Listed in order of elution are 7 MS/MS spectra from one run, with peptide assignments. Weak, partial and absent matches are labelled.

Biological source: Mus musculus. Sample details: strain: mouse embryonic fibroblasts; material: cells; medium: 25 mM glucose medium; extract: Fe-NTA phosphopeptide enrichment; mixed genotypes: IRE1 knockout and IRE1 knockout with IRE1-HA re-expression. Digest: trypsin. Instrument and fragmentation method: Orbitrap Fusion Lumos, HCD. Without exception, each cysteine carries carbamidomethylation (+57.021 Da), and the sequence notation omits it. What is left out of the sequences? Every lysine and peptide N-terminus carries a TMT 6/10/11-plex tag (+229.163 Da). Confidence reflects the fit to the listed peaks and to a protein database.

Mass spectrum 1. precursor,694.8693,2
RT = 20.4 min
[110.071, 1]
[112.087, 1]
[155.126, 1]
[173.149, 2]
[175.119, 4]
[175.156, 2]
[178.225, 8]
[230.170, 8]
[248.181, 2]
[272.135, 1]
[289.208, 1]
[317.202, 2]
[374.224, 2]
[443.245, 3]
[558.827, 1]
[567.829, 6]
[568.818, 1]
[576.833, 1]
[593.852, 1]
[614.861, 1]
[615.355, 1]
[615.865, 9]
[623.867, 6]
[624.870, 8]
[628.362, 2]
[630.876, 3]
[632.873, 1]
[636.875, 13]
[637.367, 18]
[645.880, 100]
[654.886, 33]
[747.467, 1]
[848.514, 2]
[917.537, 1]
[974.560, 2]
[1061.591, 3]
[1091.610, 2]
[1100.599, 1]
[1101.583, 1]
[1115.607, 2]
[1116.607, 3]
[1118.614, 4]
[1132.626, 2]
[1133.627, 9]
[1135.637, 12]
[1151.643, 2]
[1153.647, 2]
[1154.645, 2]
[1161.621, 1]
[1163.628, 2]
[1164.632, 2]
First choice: SGS(ph)TTKNR, secure, 98%
Annotated peaks:
[110.071, 1] (?)
[112.087, 1] (Imm-R-NH3)
[155.126, 1] (?)
[173.149, 2] (?)
[175.119, 4] (y1)
[175.156, 2] (?)
[178.225, 8] (?)
[230.170, 8] (cleaved tag)
[248.181, 2] (?)
[272.135, 1] (y2-NH3)
[289.208, 1] (a1)
[317.202, 2] (b1)
[374.224, 2] (b2)
[443.245, 3] (b3-H3PO4)
[558.827, 1] (b7-H3PO4++)
[567.829, 6] (?)
[568.818, 1] (?)
[576.833, 1] (?)
[593.852, 1] (?)
[614.861, 1] (?)
[615.355, 1] (?)
[615.865, 9] (?)
[623.867, 6] (?)
[624.870, 8] (?)
[628.362, 2] (?)
[630.876, 3] (?)
[632.873, 1] (?)
[636.875, 13] (?)
[637.367, 18] (?)
[645.880, 100] (p-H3PO4++)
[654.886, 33] (?)
[747.467, 1] (y4)
[848.514, 2] (y5)
[917.537, 1] (y6-H3PO4)
[974.560, 2] (y7-H3PO4)
[1061.591, 3] (?)
[1091.610, 2] (?)
[1100.599, 1] (?)
[1101.583, 1] (?)
[1115.607, 2] (?)
[1116.607, 3] (?)
[1118.614, 4] (?)
[1132.626, 2] (?)
[1133.627, 9] (?)
[1135.637, 12] (?)
[1151.643, 2] (?)
[1153.647, 2] (?)
[1154.645, 2] (?)
[1161.621, 1] (?)
[1163.628, 2] (?)
[1164.632, 2] (?)

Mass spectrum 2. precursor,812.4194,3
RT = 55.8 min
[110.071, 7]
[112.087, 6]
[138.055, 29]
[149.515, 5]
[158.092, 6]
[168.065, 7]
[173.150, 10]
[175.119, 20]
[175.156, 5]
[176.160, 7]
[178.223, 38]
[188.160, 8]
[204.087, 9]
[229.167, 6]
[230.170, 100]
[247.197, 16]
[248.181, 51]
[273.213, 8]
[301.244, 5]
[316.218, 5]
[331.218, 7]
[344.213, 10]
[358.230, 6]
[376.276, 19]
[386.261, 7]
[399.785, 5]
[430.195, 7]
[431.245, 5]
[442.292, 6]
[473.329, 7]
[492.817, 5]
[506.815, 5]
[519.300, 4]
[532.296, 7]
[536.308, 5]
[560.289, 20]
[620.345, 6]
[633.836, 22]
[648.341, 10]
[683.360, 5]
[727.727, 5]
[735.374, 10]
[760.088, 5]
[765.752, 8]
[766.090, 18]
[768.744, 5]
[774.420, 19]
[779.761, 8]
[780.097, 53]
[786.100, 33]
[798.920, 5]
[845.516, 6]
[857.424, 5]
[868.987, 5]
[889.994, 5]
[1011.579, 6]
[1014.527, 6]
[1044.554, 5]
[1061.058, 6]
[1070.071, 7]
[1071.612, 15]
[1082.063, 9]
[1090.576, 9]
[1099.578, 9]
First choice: NSEPAEGLRT(ph)PEGQQKR, probable, 90%
Annotated peaks:
[110.071, 7] (?)
[112.087, 6] (Imm-R-NH3)
[138.055, 29] (?)
[149.515, 5] (?)
[158.092, 6] (y1-NH3)
[168.065, 7] (?)
[173.150, 10] (?)
[175.119, 20] (y1)
[175.156, 5] (?)
[176.160, 7] (?)
[178.223, 38] (?)
[188.160, 8] (?)
[204.087, 9] (?)
[229.167, 6] (?)
[230.170, 100] (cleaved tag)
[247.197, 16] (?)
[248.181, 51] (?)
[273.213, 8] (?)
[301.244, 5] (?)
[316.218, 5] (a1)
[331.218, 7] (?)
[344.213, 10] (b1)
[358.230, 6] (?)
[376.276, 19] (?)
[386.261, 7] (?)
[399.785, 5] (?)
[430.195, 7] (?)
[431.245, 5] (b2)
[442.292, 6] (?)
[473.329, 7] (?)
[492.817, 5] (?)
[506.815, 5] (?)
[519.300, 4] (?)
[532.296, 7] (a3)
[536.308, 5] (y7++)
[560.289, 20] (b3)
[620.345, 6] (?)
[633.836, 22] (b10-H3PO4++)
[648.341, 10] (?)
[683.360, 5] (?)
[727.727, 5] (?)
[735.374, 10] (?)
[760.088, 5] (?)
[765.752, 8] (?)
[766.090, 18] (?)
[768.744, 5] (?)
[774.420, 19] (?)
[779.761, 8] (p-H3PO4+++)
[780.097, 53] (?)
[786.100, 33] (?)
[798.920, 5] (?)
[845.516, 6] (y5)
[857.424, 5] (b6)
[868.987, 5] (?)
[889.994, 5] (?)
[1011.579, 6] (?)
[1014.527, 6] (?)
[1044.554, 5] (?)
[1061.058, 6] (?)
[1070.071, 7] (?)
[1071.612, 15] (y7)
[1082.063, 9] (?)
[1090.576, 9] (?)
[1099.578, 9] (?)

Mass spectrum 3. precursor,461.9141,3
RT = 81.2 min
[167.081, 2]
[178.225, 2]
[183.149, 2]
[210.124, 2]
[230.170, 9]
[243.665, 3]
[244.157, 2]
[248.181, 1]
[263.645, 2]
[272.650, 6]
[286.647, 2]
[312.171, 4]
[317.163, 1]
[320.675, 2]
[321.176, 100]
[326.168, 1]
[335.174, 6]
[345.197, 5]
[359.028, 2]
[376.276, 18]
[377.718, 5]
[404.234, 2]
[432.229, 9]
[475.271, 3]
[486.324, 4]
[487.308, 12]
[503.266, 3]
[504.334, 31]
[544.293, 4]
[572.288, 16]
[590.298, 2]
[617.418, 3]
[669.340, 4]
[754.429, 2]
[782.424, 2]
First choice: DSAS(ph)PIQK, secure, 99%
Annotated peaks:
[167.081, 2] (?)
[178.225, 2] (?)
[183.149, 2] (?)
[210.124, 2] (?)
[230.170, 9] (cleaved tag)
[243.665, 3] (?)
[244.157, 2] (y2-NH3++)
[248.181, 1] (?)
[263.645, 2] (?)
[272.650, 6] (?)
[286.647, 2] (?)
[312.171, 4] (?)
[317.163, 1] (?)
[320.675, 2] (?)
[321.176, 100] (?)
[326.168, 1] (?)
[335.174, 6] (?)
[345.197, 5] (b1)
[359.028, 2] (?)
[376.276, 18] (y1)
[377.718, 5] (?)
[404.234, 2] (a2)
[432.229, 9] (b2)
[475.271, 3] (a3)
[486.324, 4] (y2-H2O)
[487.308, 12] (y2-NH3)
[503.266, 3] (b3)
[504.334, 31] (y2)
[544.293, 4] (?)
[572.288, 16] (b4-H3PO4)
[590.298, 2] (?)
[617.418, 3] (y3)
[669.340, 4] (b5-H3PO4)
[754.429, 2] (?)
[782.424, 2] (b6-H3PO4)

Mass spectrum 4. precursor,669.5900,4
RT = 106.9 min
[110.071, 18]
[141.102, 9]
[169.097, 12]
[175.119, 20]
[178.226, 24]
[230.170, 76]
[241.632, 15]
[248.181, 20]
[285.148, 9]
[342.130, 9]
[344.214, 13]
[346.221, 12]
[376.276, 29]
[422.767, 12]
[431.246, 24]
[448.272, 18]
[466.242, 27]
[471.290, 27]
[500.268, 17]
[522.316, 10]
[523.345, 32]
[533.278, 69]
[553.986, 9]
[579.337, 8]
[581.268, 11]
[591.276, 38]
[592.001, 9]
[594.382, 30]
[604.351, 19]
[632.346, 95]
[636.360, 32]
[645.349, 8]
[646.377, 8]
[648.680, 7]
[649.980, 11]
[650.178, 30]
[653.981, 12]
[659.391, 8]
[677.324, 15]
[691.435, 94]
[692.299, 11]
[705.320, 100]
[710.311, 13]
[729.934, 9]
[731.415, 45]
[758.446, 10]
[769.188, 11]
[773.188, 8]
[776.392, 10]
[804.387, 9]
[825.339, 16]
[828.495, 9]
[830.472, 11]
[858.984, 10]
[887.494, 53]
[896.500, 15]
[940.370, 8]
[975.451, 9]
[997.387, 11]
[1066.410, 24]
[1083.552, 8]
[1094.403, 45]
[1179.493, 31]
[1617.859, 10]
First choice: NSCNVGGGSGGS(ph)FKHPAFK, secure, 98%
Annotated peaks:
[110.071, 18] (Imm-H)
[141.102, 9] (?)
[169.097, 12] (?)
[175.119, 20] (?)
[178.226, 24] (?)
[230.170, 76] (cleaved tag)
[241.632, 15] (?)
[248.181, 20] (?)
[285.148, 9] (?)
[342.130, 9] (?)
[344.214, 13] (b1)
[346.221, 12] (y4++)
[376.276, 29] (y1)
[422.767, 12] (?)
[431.246, 24] (b2)
[448.272, 18] (?)
[466.242, 27] (?)
[471.290, 27] (?)
[500.268, 17] (?)
[522.316, 10] (?)
[523.345, 32] (y2)
[533.278, 69] (?)
[553.986, 9] (?)
[579.337, 8] (?)
[581.268, 11] (?)
[591.276, 38] (b3)
[592.001, 9] (?)
[594.382, 30] (y3)
[604.351, 19] (?)
[632.346, 95] (?)
[636.360, 32] (?)
[645.349, 8] (?)
[646.377, 8] (?)
[648.680, 7] (?)
[649.980, 11] (?)
[650.178, 30] (?)
[653.981, 12] (?)
[659.391, 8] (?)
[677.324, 15] (a4)
[691.435, 94] (y4)
[692.299, 11] (?)
[705.320, 100] (b4)
[710.311, 13] (?)
[729.934, 9] (y9-H3PO4++)
[731.415, 45] (?)
[758.446, 10] (y10-H3PO4++)
[769.188, 11] (?)
[773.188, 8] (?)
[776.392, 10] (a5)
[804.387, 9] (b5)
[825.339, 16] (?)
[828.495, 9] (y5)
[830.472, 11] (y12-H3PO4++)
[858.984, 10] (y13-H3PO4++)
[887.494, 53] (y14-H3PO4++)
[896.500, 15] (?)
[940.370, 8] (?)
[975.451, 9] (b8)
[997.387, 11] (?)
[1066.410, 24] (?)
[1083.552, 8] (?)
[1094.403, 45] (?)
[1179.493, 31] (?)
[1617.859, 10] (?)

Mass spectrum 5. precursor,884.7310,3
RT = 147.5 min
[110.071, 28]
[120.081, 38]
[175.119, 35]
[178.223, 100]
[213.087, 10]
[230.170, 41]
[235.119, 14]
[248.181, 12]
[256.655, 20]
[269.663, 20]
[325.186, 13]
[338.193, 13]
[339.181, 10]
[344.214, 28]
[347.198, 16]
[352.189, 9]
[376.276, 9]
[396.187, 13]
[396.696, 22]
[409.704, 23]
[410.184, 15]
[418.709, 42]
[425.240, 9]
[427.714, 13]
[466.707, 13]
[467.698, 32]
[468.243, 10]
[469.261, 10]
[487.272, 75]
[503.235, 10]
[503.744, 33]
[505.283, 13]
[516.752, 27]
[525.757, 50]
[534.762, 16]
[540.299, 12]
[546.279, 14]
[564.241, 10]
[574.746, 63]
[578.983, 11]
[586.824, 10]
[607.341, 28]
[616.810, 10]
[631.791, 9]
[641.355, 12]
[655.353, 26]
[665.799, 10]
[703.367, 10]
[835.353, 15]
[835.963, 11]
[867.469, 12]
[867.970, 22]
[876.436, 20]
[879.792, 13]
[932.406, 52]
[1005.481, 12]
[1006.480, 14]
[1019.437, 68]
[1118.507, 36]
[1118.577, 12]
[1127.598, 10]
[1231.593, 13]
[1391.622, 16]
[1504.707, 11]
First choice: S(ph)TSPHDVDLCLVSPCEFSHR, uncertain, 45% / STS(ph)PHDVDLCLVSPCEFSHR, uncertain, 45% / ST(ph)SPHDVDLCLVSPCEFSHR, outside chance, 10%
Annotated peaks, taking the likeliest candidate:
[110.071, 28] (Imm-H)
[120.081, 38] (Imm-F)
[175.119, 35] (y1)
[178.223, 100] (?)
[213.087, 10] (?)
[230.170, 41] (cleaved tag)
[235.119, 14] (internal PH)
[248.181, 12] (?)
[256.655, 20] (?)
[269.663, 20] (?)
[325.186, 13] (?)
[338.193, 13] (?)
[339.181, 10] (?)
[344.214, 28] (?)
[347.198, 16] (?)
[352.189, 9] (?)
[376.276, 9] (?)
[396.187, 13] (?)
[396.696, 22] (?)
[409.704, 23] (?)
[410.184, 15] (b5++)
[418.709, 42] (b6-H3PO4++)
[425.240, 9] (?)
[427.714, 13] (?)
[466.707, 13] (y7++)
[467.698, 32] (b6++)
[468.243, 10] (b7-H3PO4++)
[469.261, 10] (?)
[487.272, 75] (b3-H3PO4)
[503.235, 10] (?)
[503.744, 33] (?)
[505.283, 13] (?)
[516.752, 27] (?)
[525.757, 50] (b8-H3PO4++)
[534.762, 16] (?)
[540.299, 12] (?)
[546.279, 14] (y4)
[564.241, 10] (internal PHDVD)
[574.746, 63] (b8++)
[578.983, 11] (?)
[586.824, 10] (?)
[607.341, 28] (?)
[616.810, 10] (?)
[631.791, 9] (?)
[641.355, 12] (?)
[655.353, 26] (?)
[665.799, 10] (?)
[703.367, 10] (?)
[835.353, 15] (y6)
[835.963, 11] (?)
[867.469, 12] (?)
[867.970, 22] (?)
[876.436, 20] (?)
[879.792, 13] (?)
[932.406, 52] (y7)
[1005.481, 12] (?)
[1006.480, 14] (?)
[1019.437, 68] (y8)
[1118.507, 36] (y9)
[1118.577, 12] (?)
[1127.598, 10] (?)
[1231.593, 13] (y10)
[1391.622, 16] (y11)
[1504.707, 11] (y12)

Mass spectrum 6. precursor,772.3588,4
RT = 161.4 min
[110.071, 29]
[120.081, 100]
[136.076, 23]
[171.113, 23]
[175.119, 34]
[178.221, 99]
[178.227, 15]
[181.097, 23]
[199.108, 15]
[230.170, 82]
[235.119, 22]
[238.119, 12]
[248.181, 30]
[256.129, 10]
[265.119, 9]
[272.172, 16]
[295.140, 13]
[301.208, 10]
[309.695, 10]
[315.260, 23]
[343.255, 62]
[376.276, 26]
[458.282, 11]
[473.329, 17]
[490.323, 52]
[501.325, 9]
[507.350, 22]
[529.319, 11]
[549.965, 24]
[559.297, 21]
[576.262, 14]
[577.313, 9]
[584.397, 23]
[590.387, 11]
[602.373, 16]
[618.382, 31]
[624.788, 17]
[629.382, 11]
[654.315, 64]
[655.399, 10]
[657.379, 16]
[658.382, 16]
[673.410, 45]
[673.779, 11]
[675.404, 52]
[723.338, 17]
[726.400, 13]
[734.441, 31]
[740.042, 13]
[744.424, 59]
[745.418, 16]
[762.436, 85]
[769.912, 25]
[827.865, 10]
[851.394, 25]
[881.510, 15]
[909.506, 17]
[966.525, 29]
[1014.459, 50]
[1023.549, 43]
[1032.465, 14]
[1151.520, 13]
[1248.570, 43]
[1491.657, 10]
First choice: IFQGSFGGPTLYENPHYQS(ph)PNMHR, secure, 99%
Annotated peaks:
[110.071, 29] (Imm-H)
[120.081, 100] (Imm-F)
[136.076, 23] (Imm-Y)
[171.113, 23] (internal PT-CO)
[175.119, 34] (y1)
[178.221, 99] (?)
[178.227, 15] (?)
[181.097, 23] (internal PT-H2O)
[199.108, 15] (internal PT)
[230.170, 82] (cleaved tag)
[235.119, 22] (internal PH)
[238.119, 12] (internal GPT-H2O)
[248.181, 30] (?)
[256.129, 10] (internal GPT)
[265.119, 9] (?)
[272.172, 16] (?)
[295.140, 13] (?)
[301.208, 10] (?)
[309.695, 10] (?)
[315.260, 23] (a1)
[343.255, 62] (b1)
[376.276, 26] (?)
[458.282, 11] (?)
[473.329, 17] (?)
[490.323, 52] (b2)
[501.325, 9] (?)
[507.350, 22] (?)
[529.319, 11] (?)
[549.965, 24] (?)
[559.297, 21] (?)
[576.262, 14] (y9-H3PO4++)
[577.313, 9] (?)
[584.397, 23] (?)
[590.387, 11] (a3)
[602.373, 16] (?)
[618.382, 31] (b3)
[624.788, 17] (y10-H3PO4++)
[629.382, 11] (?)
[654.315, 64] (y5)
[655.399, 10] (?)
[657.379, 16] (?)
[658.382, 16] (b4-NH3)
[673.410, 45] (?)
[673.779, 11] (y10++)
[675.404, 52] (b4)
[723.338, 17] (y6-H3PO4)
[726.400, 13] (?)
[734.441, 31] (a5)
[740.042, 13] (?)
[744.424, 59] (b5-H2O)
[745.418, 16] (?)
[762.436, 85] (b5)
[769.912, 25] (?)
[827.865, 10] (y13-H3PO4++)
[851.394, 25] (y7-H3PO4)
[881.510, 15] (a6)
[909.506, 17] (b6)
[966.525, 29] (b7)
[1014.459, 50] (y8-H3PO4)
[1023.549, 43] (b8)
[1032.465, 14] (?)
[1151.520, 13] (y9-H3PO4)
[1248.570, 43] (y10-H3PO4)
[1491.657, 10] (y12-H3PO4)

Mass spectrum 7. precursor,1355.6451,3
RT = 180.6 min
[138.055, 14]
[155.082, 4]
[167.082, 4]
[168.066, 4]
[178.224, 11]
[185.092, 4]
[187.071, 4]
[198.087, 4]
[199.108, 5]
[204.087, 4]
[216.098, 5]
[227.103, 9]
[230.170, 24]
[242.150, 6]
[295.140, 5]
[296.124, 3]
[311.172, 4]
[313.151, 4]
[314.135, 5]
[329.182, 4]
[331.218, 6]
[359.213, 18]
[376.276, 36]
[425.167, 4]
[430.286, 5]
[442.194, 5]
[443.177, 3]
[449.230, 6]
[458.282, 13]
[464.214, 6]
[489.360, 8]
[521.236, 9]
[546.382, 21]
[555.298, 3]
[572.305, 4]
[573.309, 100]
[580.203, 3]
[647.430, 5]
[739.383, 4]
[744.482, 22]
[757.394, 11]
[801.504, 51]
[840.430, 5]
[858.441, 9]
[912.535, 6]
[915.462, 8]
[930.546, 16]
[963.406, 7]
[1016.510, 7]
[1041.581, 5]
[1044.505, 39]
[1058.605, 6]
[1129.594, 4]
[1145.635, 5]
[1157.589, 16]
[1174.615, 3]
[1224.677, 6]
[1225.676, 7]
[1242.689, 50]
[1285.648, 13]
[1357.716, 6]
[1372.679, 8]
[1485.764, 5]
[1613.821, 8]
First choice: EVDPSTGELQSLQMPESEGPS(ph)SLDPSQEGPTGLK, outside chance, 35% / EVDPSTGELQSLQMPES(ph)EGPSSLDPSQEGPTGLK, outside chance, 35% / EVDPSTGELQSLQMPESEGPSS(ph)LDPSQEGPTGLK, outside chance, 30%
Annotated peaks, taking the likeliest candidate:
[138.055, 14] (?)
[155.082, 4] (internal GP)
[167.082, 4] (internal PS-H2O)
[168.066, 4] (?)
[178.224, 11] (?)
[185.092, 4] (internal PS)
[187.071, 4] (internal GE)
[198.087, 4] (internal QS-H2O)
[199.108, 5] (internal PT)
[204.087, 4] (?)
[216.098, 5] (internal QS)
[227.103, 9] (internal PE)
[230.170, 24] (cleaved tag)
[242.150, 6] (internal LQ)
[295.140, 5] (internal PSQ-H2O)
[296.124, 3] (internal PES-H2O)
[311.172, 4] (internal LQS-H2O)
[313.151, 4] (internal PSQ)
[314.135, 5] (internal PES)
[329.182, 4] (internal LQS)
[331.218, 6] (a1)
[359.213, 18] (b1)
[376.276, 36] (y1)
[425.167, 4] (?)
[430.286, 5] (a2)
[442.194, 5] (internal PSQE)
[443.177, 3] (internal PESE)
[449.230, 6] (?)
[458.282, 13] (b2)
[464.214, 6] (?)
[489.360, 8] (y2)
[521.236, 9] (?)
[546.382, 21] (y3)
[555.298, 3] (b3-H2O)
[572.305, 4] (?)
[573.309, 100] (b3)
[580.203, 3] (internal PS(ph)SLD)
[647.430, 5] (y4)
[739.383, 4] (b5-H2O)
[744.482, 22] (y5)
[757.394, 11] (b5)
[801.504, 51] (y6)
[840.430, 5] (b6-H2O)
[858.441, 9] (b6)
[912.535, 6] (y7-H2O)
[915.462, 8] (b7)
[930.546, 16] (y7)
[963.406, 7] (?)
[1016.510, 7] (a8)
[1041.581, 5] (y8-NH3)
[1044.505, 39] (b8)
[1058.605, 6] (y8)
[1129.594, 4] (a9)
[1145.635, 5] (y9)
[1157.589, 16] (b9)
[1174.615, 3] (?)
[1224.677, 6] (y10-H2O)
[1225.676, 7] (y10-H2O isotope)
[1242.689, 50] (y10)
[1285.648, 13] (b10)
[1357.716, 6] (y11)
[1372.679, 8] (b11)
[1485.764, 5] (b12)
[1613.821, 8] (b13)